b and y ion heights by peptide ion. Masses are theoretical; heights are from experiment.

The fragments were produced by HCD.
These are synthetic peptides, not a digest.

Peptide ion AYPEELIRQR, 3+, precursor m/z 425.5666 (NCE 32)
#1 moz:175.119 rel_int:29 annotation:y1
#2 moz:235.108 rel_int:4 annotation:b2
#3 moz:303.178 rel_int:14 annotation:y2
#4 moz:343.227 rel_int:5 annotation:y5++
#5 moz:407.748 rel_int:16 annotation:y6++
#6 moz:472.270 rel_int:27 annotation:y7++
#7 moz:520.796 rel_int:100 annotation:y8++
#8 moz:602.328 rel_int:2 annotation:y9++
#9 moz:814.489 rel_int:1 annotation:y6

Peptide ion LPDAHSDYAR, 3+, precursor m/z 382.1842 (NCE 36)
#1 moz:175.119 rel_int:34 annotation:y1
#2 moz:246.156 rel_int:8 annotation:y2
#3 moz:374.672 rel_int:35 annotation:y6++
#4 moz:409.219 rel_int:73 annotation:y3
#5 moz:450.198 rel_int:2 annotation:b8++
#6 moz:467.704 rel_int:9 annotation:y8++
#7 moz:516.231 rel_int:3 annotation:y9++
#8 moz:524.246 rel_int:24 annotation:y4
#9 moz:611.278 rel_int:100 annotation:y5
#10 moz:748.337 rel_int:23 annotation:y6
#11 moz:819.374 rel_int:19 annotation:y7
#12 moz:934.401 rel_int:16 annotation:y8

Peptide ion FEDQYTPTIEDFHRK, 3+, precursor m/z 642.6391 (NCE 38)
#1 moz:147.113 rel_int:13 annotation:y1
#2 moz:220.640 rel_int:2 annotation:y3++
#3 moz:277.118 rel_int:42 annotation:b2
#4 moz:294.174 rel_int:11 annotation:y4++
#5 moz:303.214 rel_int:15 annotation:y2
#6 moz:351.688 rel_int:1 annotation:y5++
#7 moz:392.145 rel_int:15 annotation:b3
#8 moz:416.209 rel_int:4 annotation:y6++
#9 moz:440.273 rel_int:14 annotation:y3
#10 moz:472.751 rel_int:10 annotation:y7++
#11 moz:520.204 rel_int:4 annotation:b4
#12 moz:523.275 rel_int:12 annotation:y8++
#13 moz:571.801 rel_int:45 annotation:y9++
#14 moz:587.341 rel_int:55 annotation:y4
#15 moz:622.325 rel_int:12 annotation:y10++
#16 moz:683.267 rel_int:2 annotation:b5
#17 moz:702.368 rel_int:38 annotation:y5
#18 moz:703.857 rel_int:2 annotation:y11++
#19 moz:784.315 rel_int:2 annotation:b6
#20 moz:831.411 rel_int:55 annotation:y6
#21 moz:944.495 rel_int:32 annotation:y7
#22 moz:1045.542 rel_int:29 annotation:y8
#23 moz:1142.595 rel_int:100 annotation:y9
#24 moz:1243.643 rel_int:14 annotation:y10
#25 moz:1406.706 rel_int:5 annotation:y11

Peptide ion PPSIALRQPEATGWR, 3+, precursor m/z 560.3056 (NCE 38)
#1 moz:175.119 rel_int:12 annotation:y1
#2 moz:195.113 rel_int:3 annotation:b2
#3 moz:282.145 rel_int:2 annotation:b3
#4 moz:361.198 rel_int:1 annotation:y2
#5 moz:368.229 rel_int:1 annotation:b7++
#6 moz:418.220 rel_int:3 annotation:y3
#7 moz:519.267 rel_int:3 annotation:y4
#8 moz:550.783 rel_int:3 annotation:y9++
#9 moz:590.305 rel_int:12 annotation:y5
#10 moz:607.325 rel_int:7 annotation:y10++
#11 moz:642.844 rel_int:28 annotation:y11++
#12 moz:699.386 rel_int:25 annotation:y12++
#13 moz:719.347 rel_int:2 annotation:y6
#14 moz:742.902 rel_int:76 annotation:y13++
#15 moz:791.428 rel_int:100 annotation:y14++
#16 moz:816.400 rel_int:18 annotation:y7
#17 moz:944.458 rel_int:8 annotation:y8

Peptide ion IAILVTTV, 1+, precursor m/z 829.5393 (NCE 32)
#1 moz:185.128 rel_int:24 annotation:b2
#2 moz:219.134 rel_int:7 annotation:y2
#3 moz:298.213 rel_int:100 annotation:b3
#4 moz:320.182 rel_int:6 annotation:y3
#5 moz:411.297 rel_int:34 annotation:b4
#6 moz:510.365 rel_int:12 annotation:b5
#7 moz:532.334 rel_int:1 annotation:y5
#8 moz:611.413 rel_int:3 annotation:b6

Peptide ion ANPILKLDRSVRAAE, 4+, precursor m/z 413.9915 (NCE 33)
#1 moz:148.060 rel_int:3 annotation:y1
#2 moz:186.087 rel_int:11 annotation:b2
#3 moz:394.722 rel_int:13 annotation:y7++
#4 moz:419.914 rel_int:2 annotation:y11+++
#5 moz:452.236 rel_int:5 annotation:y8++
#6 moz:457.609 rel_int:3 annotation:y12+++
#7 moz:489.960 rel_int:29 annotation:y13+++
#8 moz:508.778 rel_int:20 annotation:y9++
#9 moz:572.825 rel_int:29 annotation:y10++
#10 moz:629.367 rel_int:100 annotation:y11++
#11 moz:632.336 rel_int:2 annotation:y6
#12 moz:685.909 rel_int:48 annotation:y12++
#13 moz:734.436 rel_int:4 annotation:y13++

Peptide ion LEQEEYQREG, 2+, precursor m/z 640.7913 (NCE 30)
#1 moz:205.082 rel_int:3 annotation:y2
#2 moz:243.134 rel_int:81 annotation:b2
#3 moz:361.183 rel_int:57 annotation:y3
#4 moz:371.193 rel_int:33 annotation:b3
#5 moz:489.242 rel_int:58 annotation:y4
#6 moz:500.235 rel_int:12 annotation:b4
#7 moz:519.728 rel_int:18 annotation:y8++
#8 moz:584.249 rel_int:4 annotation:y9++
#9 moz:629.278 rel_int:8 annotation:b5
#10 moz:652.305 rel_int:86 annotation:y5
#11 moz:781.348 rel_int:80 annotation:y6
#12 moz:910.390 rel_int:100 annotation:y7
#13 moz:1038.449 rel_int:100 annotation:y8
#14 moz:1167.491 rel_int:21 annotation:y9

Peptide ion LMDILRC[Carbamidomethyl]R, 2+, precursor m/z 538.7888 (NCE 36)
#1 moz:175.119 rel_int:19 annotation:y1
#2 moz:245.132 rel_int:10 annotation:b2
#3 moz:302.671 rel_int:6 annotation:y4++
#4 moz:335.150 rel_int:11 annotation:y2
#5 moz:359.213 rel_int:100 annotation:y5++
#6 moz:360.159 rel_int:30 annotation:b3
#7 moz:416.727 rel_int:15 annotation:y6++
#8 moz:473.243 rel_int:4 annotation:b4
#9 moz:482.247 rel_int:19 annotation:y7++
#10 moz:491.251 rel_int:4 annotation:y3
#11 moz:604.335 rel_int:4 annotation:y4
#12 moz:717.419 rel_int:1 annotation:y5
#13 moz:742.428 rel_int:7 annotation:b6
#14 moz:832.446 rel_int:8 annotation:y6

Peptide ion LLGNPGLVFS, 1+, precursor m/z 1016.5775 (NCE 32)
#1 moz:227.175 rel_int:14 annotation:b2
#2 moz:253.118 rel_int:8 annotation:y2
#3 moz:398.240 rel_int:27 annotation:b4
#4 moz:552.314 rel_int:31 annotation:b6
#5 moz:619.345 rel_int:100 annotation:y6
#6 moz:665.398 rel_int:33 annotation:b7
#7 moz:764.466 rel_int:24 annotation:b8
#8 moz:911.535 rel_int:10 annotation:b9

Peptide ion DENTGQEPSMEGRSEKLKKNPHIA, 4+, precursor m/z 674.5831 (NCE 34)
#1 moz:203.139 rel_int:20 annotation:y2
#2 moz:245.077 rel_int:100 annotation:b2
#3 moz:340.198 rel_int:16 annotation:y3
#4 moz:359.120 rel_int:27 annotation:b3
#5 moz:404.245 rel_int:3 annotation:y7++
#6 moz:437.251 rel_int:25 annotation:y4
#7 moz:460.167 rel_int:19 annotation:b4
#8 moz:460.787 rel_int:6 annotation:y8++
#9 moz:493.291 rel_int:2 annotation:y13+++
#10 moz:517.189 rel_int:4 annotation:b5
#11 moz:524.835 rel_int:8 annotation:y9++
#12 moz:551.294 rel_int:8 annotation:y5
#13 moz:579.986 rel_int:3 annotation:y15+++
#14 moz:641.347 rel_int:89 annotation:y17+++
#15 moz:679.389 rel_int:18 annotation:y6
#16 moz:684.362 rel_int:20 annotation:y18+++
#17 moz:727.048 rel_int:9 annotation:y19+++
#18 moz:746.055 rel_int:39 annotation:y20+++
#19 moz:779.737 rel_int:18 annotation:y21+++
#20 moz:803.955 rel_int:7 annotation:y14++
#21 moz:807.484 rel_int:9 annotation:y7
#22 moz:817.752 rel_int:14 annotation:y22+++
#23 moz:869.475 rel_int:10 annotation:y15++
#24 moz:912.991 rel_int:11 annotation:y16++
#25 moz:961.517 rel_int:100 annotation:y17++
#26 moz:1026.039 rel_int:22 annotation:y18++
#27 moz:1118.579 rel_int:7 annotation:y20++

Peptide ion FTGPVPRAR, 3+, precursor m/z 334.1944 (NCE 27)
#1 moz:175.119 rel_int:4 annotation:y1
#2 moz:249.123 rel_int:3 annotation:b2
#3 moz:250.159 rel_int:5 annotation:y4++
#4 moz:299.693 rel_int:1 annotation:y5++
#5 moz:348.219 rel_int:13 annotation:y6++
#6 moz:376.730 rel_int:100 annotation:y7++
#7 moz:427.254 rel_int:89 annotation:y8++
#8 moz:499.310 rel_int:9 annotation:y4
#9 moz:598.378 rel_int:1 annotation:y5